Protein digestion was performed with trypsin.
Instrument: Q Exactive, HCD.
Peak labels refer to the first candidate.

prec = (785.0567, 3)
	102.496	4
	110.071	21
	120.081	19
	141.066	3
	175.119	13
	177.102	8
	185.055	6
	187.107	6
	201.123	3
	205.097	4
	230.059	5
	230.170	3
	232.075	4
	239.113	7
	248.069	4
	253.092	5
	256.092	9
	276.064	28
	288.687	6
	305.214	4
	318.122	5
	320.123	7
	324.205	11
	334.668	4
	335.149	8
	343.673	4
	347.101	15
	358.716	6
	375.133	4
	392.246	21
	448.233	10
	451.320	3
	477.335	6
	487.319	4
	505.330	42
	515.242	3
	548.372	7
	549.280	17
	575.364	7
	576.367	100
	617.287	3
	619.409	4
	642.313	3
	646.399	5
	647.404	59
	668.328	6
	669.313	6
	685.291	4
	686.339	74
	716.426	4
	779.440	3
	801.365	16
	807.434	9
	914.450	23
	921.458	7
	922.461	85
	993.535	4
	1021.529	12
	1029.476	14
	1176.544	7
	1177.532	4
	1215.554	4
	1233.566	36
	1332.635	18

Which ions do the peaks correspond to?
175.12 (y1 +R), 335.15 (y2 +C[Carbamidomethyl]), 448.23 (y3 +L), 549.28 (y4 +T), 686.34 (y5 +H), 343.67 (y5^2), 801.37 (y6 +D), 914.45 (y7 +L), 1029.48 (y8 +D), 515.24 (y8^2), 1176.54 (y9 +F), 1233.57 (y10 +G), 617.29 (y10^2), 1332.64 (y11 +V), 392.25 (b1 +[TMTpro]-S), 505.33 (b2 +L), 576.37 (b3 +A), 647.40 (b4 +A), 807.43 (b5 +C[Carbamidomethyl]), 922.46 (b6 +D), 1021.53 (b7 +V), 318.12 (y2-NH3), 668.33 (y5-H2O), 669.31 (y5-NH3), 334.67 (y5-H2O^2), 1215.55 (y10-H2O), 487.32 (b2-H2O), 477.34 (a2), 548.37 (a3), 619.41 (a4), 779.44 (a5), 993.54 (a7), 177.10 (int. GF-CO), 205.10 (int. GF), 232.08 (int. AC[Carbamidomethyl]), 239.11 (int. HT), 248.07 (int. C[Carbamidomethyl]D-CO), 253.09 (int. DH), 276.06 (int. C[Carbamidomethyl]D), 320.12 (int. GFD), 347.10 (int. AC[Carbamidomethyl]D), 375.13 (int. C[Carbamidomethyl]DV), 110.07 (imm. H), 120.08 (imm. F), 305.21 (cleaved tag)

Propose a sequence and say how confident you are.
[TMTpro]-SLAAC[Carbamidomethyl]DVVGFDLDHTLC[Carbamidomethyl]R [confident, 99%]

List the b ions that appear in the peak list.
b1, b2, b3, b4, b5, b6 and b7.

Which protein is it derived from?
5'-nucleotidase domain-containing protein 1 (NT5DC1, Q5TFE4), residues 6 to 23.

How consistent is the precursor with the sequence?
The calculated m/z is 785.0582, so the error is -1.9 ppm.